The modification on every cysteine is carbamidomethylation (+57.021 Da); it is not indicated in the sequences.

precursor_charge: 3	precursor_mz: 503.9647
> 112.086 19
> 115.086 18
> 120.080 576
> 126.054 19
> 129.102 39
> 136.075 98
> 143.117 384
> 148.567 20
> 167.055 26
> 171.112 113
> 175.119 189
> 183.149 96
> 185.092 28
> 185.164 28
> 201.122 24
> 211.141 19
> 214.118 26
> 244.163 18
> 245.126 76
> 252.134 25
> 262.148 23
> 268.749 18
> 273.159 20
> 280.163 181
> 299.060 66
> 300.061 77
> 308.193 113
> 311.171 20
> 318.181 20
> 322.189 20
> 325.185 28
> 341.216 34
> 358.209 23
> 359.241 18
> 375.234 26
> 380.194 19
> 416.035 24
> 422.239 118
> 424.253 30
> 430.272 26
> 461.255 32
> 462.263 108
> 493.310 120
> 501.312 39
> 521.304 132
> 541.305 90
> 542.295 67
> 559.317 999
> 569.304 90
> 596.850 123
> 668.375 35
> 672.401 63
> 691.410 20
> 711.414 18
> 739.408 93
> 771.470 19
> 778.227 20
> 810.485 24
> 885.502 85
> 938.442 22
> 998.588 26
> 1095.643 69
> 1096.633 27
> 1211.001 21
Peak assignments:
* 175.12 = y1 +R
* 262.15 = y2 +S
* 375.23 = y3 +L
* 462.26 = y4 +S
* 559.32 = y5 +P
* 280.16 = y5++
* 672.40 = y6 +L
* 771.47 = y7 +V
* 885.50 = y8 +N
* 998.59 = y9 +I
* 1095.64 = y10 +P
* 596.85 = y11++ +P
* 171.11 = b2 +GI
* 318.18 = b3 +F
* 739.41 = b7
* 245.13 = y2-NH3
* 358.21 = y3-NH3
* 541.31 = y5-H2O
* 542.30 = y5-NH3
* 143.12 = a2
* 711.41 = a7
* 183.15 = int. PI-CO
* 185.09 = int. PS
* 201.12 = int. SL
* 211.14 = int. PI
* 214.12 = int. NV
* 308.19 = int. PPI
* 325.19 = int. PIN
* 422.24 = int. PPIN
* 424.25 = int. PINV
* 521.30 = int. PPINV
* 112.09 = imm R-NH3
* 120.08 = imm F
Peptide: GIFPPINVLPSLSR (0.99)
Modifications: none
Chemical formula: C71H116N18O18
Calculated monoisotopic mass: 1508.8715 Da
Intensity explained: 79%
Protein match: Vacuolar proton pump subunit B (PHATRDRAFT_24978, B7FQQ8)

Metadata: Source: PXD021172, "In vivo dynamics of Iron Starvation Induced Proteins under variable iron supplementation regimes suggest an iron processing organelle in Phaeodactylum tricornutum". The sample was obtained from Phaeodactylum tricornutum. Sample details: material: cells. The sample was digested using trypsin. The mass spectrometer used for acquisition was Q Exactive Plus.